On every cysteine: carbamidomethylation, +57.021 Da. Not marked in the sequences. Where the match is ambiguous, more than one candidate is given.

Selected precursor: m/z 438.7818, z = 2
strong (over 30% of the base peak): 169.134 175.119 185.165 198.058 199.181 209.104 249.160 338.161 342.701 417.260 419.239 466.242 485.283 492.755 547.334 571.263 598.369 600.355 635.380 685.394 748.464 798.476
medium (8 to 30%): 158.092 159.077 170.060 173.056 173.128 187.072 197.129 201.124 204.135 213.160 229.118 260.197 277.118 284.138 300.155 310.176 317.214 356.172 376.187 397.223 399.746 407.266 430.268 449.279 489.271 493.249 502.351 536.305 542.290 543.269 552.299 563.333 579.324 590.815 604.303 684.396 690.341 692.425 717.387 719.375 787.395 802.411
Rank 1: KLVEFLK (85%); alternatively IKVEFLK (5%)
Different peptides fit this precursor.
Chemical formula: C43H73N9O10
Cleavages seen: 5 of 6
Order not shown by the fragments: L6-K7
Marked peaks (first sequence): 748.464 y6, 635.380 y5, 260.197 y2, 430.268 parent-NH3^2+, 536.305 y4, 407.266 y3
Probably co-isolated: HAFTNPVANDHKPFR, charge 4, m/z 438.47; its peaks: 175.119 y1, 209.104 b2, 356.172 b3, 419.239 y3, 547.334 y4, 571.263 b5, 684.396 y5

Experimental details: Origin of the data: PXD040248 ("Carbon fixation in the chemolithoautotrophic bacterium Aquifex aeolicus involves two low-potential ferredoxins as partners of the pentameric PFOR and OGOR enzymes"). The analysed material came from Aquifex aeolicus. Conditions of this sample: strain: VF5; material: cells; medium: SME mineral medium with thiosulfate under H2/CO2; time: late exponential phase; extract: total protein extract (5% SDS), S-Trap digestion. Proteins were digested with trypsin. Fragment spectra were generated by HCD and measured on Q Exactive.